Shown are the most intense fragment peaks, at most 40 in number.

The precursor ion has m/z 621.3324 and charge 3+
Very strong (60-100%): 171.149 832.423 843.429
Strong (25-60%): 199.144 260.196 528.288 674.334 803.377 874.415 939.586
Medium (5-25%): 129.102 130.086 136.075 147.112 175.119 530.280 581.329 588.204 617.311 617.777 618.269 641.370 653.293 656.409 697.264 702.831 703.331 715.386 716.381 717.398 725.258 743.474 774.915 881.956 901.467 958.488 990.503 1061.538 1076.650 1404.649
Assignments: {"y1 +K": 147.112, "y2 +L": 260.196, "y9": 939.586, "y10 +H": 1076.650, "y13++ +YGH": 717.398, "y14++ +D": 774.915, "y15++ +D": 832.423, "y16++ +V": 881.956, "b2 +VV": 199.144, "y1-H2O": 129.102, "y1-NH3": 130.086, "a2": 171.149, "int(PVEIAA)": 581.329, "immonium Y": 136.075}
Putative IDs: {"VVDDYGHHPVEIAAVLK": "99%"}
Chemical formula: C85H132N22O25 | Precursor error: +1.1 ppm | Protein's organism: Caulobacter vibrioides | Measured neutral mass: 1860.975 Da | Stretches of unproven order: Y5-H7, P9-V15

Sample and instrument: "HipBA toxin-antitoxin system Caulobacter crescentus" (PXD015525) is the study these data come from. Species: Caulobacter vibrioides NA1000. Conditions of this sample: strain: NA1000; material: cells; genotype: wild type; time: exponential phase; medium: PYE; extract: SCX fraction, IMAC phosphopeptide enrichment. The sample was digested using trypsin. Spectra from Q Exactive, fragmentation method HCD.